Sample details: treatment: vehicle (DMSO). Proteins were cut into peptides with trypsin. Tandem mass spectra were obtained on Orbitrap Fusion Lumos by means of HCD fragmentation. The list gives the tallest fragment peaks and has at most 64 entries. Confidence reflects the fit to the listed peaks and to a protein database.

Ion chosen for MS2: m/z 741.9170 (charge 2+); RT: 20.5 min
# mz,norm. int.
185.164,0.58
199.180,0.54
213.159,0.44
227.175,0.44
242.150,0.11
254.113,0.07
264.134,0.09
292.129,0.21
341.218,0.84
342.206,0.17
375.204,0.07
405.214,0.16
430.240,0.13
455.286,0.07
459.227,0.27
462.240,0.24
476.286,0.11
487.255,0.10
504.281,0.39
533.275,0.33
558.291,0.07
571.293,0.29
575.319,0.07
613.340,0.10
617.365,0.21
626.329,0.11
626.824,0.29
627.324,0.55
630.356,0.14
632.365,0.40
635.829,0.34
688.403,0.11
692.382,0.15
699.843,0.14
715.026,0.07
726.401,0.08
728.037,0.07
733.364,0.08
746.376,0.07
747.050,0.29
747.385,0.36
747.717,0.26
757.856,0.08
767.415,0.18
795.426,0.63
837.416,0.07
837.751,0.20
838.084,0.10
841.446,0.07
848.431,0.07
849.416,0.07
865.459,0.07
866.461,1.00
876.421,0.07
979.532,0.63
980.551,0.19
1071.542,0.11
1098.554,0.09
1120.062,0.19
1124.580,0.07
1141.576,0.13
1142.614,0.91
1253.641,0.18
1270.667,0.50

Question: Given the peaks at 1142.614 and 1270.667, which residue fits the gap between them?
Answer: For a gap of 128.053, the match is glutamine (Q), with residue mass 128.059.

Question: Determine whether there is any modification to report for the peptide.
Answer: Yes. Modification entry: a SILAC label on K13.

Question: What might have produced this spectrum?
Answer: {"VIQYLAYVASSHK(+4)": 0.99}

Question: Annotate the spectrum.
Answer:
a2	185.164
b2	213.159
internal IQ	242.150
internal QY-CO	264.134
internal QY	292.129
b3	341.218
internal IQY	405.214
a4	476.286
b4-NH3	487.255
b4	504.281
b5	617.365
y11-NH3++	627.324
y6	632.365
b6	688.403
y12++	692.382
y7	795.426
y8	866.461
y10	1142.614
y11-NH3	1253.641
y11	1270.667

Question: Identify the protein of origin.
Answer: Myosin-9 (MYH9, P35579), residues 187 to 199.

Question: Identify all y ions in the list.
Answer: y6, y7, y8, y10, y11 and y12.